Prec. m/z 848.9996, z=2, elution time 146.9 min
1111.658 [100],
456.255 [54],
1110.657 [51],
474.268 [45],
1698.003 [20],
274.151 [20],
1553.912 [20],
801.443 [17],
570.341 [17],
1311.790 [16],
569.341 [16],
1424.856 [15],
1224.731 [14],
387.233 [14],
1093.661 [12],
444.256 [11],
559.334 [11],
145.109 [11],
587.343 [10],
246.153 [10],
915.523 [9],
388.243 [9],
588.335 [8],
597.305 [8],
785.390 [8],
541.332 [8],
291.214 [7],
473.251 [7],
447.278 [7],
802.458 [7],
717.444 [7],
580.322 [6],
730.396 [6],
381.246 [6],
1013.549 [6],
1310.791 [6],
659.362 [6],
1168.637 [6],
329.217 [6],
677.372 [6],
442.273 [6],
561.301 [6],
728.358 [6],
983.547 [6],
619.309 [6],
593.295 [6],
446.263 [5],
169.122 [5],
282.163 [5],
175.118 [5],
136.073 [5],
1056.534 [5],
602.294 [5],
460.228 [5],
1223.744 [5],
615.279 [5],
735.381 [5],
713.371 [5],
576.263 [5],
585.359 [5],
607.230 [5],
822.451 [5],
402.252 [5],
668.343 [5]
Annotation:
  175.118 y1
  402.252 y3
  801.443 y7
  1110.657 y10
  1223.744 y11
  1310.791 y12
  274.151 b1
  387.233 b2
  474.268 b3
  587.343 b4
  456.255 b3-H2O
  569.341 b4-H2O
  246.153 a1
  381.246 internal PVIA
  145.109 intact tag
Match: [iTRAQ4plex]-ELSIPVIALSQLNR
ID confidence: 99%
Mods: an iTRAQ 4-plex tag on the N-terminus
Elemental formula: C73[13C]3H133N20[15N]O22
Matched intensity: 37%
Backbone bonds with an ion: 7 of 13
Measured neutral mass: 1695.985 Da
Order taken from the database: P5-I7, A8-Q11, L12-N13

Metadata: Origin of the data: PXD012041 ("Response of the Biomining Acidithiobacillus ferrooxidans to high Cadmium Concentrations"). Sample origin: Acidithiobacillus ferrooxidans ATCC 53993. Sample details: strain: ATCC 53993; material: cells; itraq mix: control (114), adapted to 100 mM CdSO4 (115), 60 min shock in 75 mM CdSO4 (116). Digestion enzyme: trypsin. Data were collected on TripleTOF 5600.